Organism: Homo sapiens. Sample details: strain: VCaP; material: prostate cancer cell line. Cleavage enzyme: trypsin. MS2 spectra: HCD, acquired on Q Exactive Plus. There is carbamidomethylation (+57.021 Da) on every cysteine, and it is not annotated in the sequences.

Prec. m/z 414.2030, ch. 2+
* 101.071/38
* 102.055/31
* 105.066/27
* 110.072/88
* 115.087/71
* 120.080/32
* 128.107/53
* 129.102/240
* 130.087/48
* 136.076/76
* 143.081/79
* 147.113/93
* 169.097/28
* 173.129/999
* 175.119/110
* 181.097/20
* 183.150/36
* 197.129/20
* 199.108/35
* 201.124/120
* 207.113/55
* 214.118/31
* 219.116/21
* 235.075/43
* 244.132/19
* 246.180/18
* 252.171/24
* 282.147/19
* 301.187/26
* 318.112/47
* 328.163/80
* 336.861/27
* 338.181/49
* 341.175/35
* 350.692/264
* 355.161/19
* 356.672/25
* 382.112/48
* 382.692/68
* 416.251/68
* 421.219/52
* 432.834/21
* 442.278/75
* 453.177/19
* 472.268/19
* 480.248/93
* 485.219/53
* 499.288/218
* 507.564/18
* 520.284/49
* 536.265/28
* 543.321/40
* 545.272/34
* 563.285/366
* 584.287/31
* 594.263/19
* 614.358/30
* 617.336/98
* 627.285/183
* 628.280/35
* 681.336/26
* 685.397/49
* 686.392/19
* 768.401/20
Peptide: SIM(ox)SM(ox)VK - 95%
Modified residues: oxidation on M3 and oxidation on M5
Error: -1.7 ppm
Intensity explained: 47%
Backbone bonds with an ion: 4 of 6
Protein match: Protein O-GlcNAcase (OGA, O60502)
Protein's organism: Homo sapiens
Observed mass: 826.391 Da
Peak assignments: 147.113 y_1 +K, 246.180 y_2 +V, 480.248 y_4 +SM(ox), 627.285 y_5 +M(ox), 201.124 b_2 +SI, 129.102 y_1-H2O, 130.087 y_1-NH3, 416.251 y_4-CH4SO, 563.285 y_5-CH4SO, 173.129 a_2, 382.112 int(M(ox)SM(ox))